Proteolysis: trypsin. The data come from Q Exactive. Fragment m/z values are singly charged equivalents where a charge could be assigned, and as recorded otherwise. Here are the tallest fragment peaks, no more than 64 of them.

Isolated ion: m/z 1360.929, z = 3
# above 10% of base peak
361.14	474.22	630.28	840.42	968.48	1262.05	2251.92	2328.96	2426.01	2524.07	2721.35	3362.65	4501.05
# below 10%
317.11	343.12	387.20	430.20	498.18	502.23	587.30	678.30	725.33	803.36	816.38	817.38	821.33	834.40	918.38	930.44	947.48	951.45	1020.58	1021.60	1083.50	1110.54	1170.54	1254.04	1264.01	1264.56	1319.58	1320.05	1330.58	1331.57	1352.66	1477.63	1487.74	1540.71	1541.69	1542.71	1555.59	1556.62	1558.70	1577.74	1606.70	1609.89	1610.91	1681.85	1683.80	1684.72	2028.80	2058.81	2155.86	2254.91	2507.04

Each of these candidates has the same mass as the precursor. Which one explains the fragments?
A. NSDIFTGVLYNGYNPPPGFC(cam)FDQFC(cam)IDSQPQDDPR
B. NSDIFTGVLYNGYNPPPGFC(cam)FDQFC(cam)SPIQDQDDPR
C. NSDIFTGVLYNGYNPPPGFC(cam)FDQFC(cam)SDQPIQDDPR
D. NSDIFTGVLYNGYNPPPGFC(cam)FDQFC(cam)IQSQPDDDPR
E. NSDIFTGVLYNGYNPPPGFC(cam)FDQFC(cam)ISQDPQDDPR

NSDIFTGVLYNGYNPPPGFC(cam)FDQFC(cam)SDQPIQDDPR, choice C.

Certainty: 0.99
Peak identities: 387.20 y3 +DPR; 502.23 y4 +D; 630.28 y5 +Q; 840.42 y7 +PI; 968.48 y8 +Q; 1083.50 y9 +D; 1170.54 y10 +S; 1330.58 y11 +C(cam); 1477.63 y12 +F; 803.36 y13^2 +Q; 2328.96 y19; 2426.01 y20 +P; 1262.05 y21^2 +P; 317.11 b3 +NSD; 430.20 b4 +I; 678.30 b6 +FT; 834.40 b8 +GV; 947.48 b9 +L; 1110.54 b10 +Y; 1558.70 b14; 951.45 y8-NH3; 816.38 b8-H2O; 817.38 b8-NH3; 930.44 b9-NH3; 1264.56 b12-NH3; 1540.71 b14-H2O; 1541.69 b14-NH3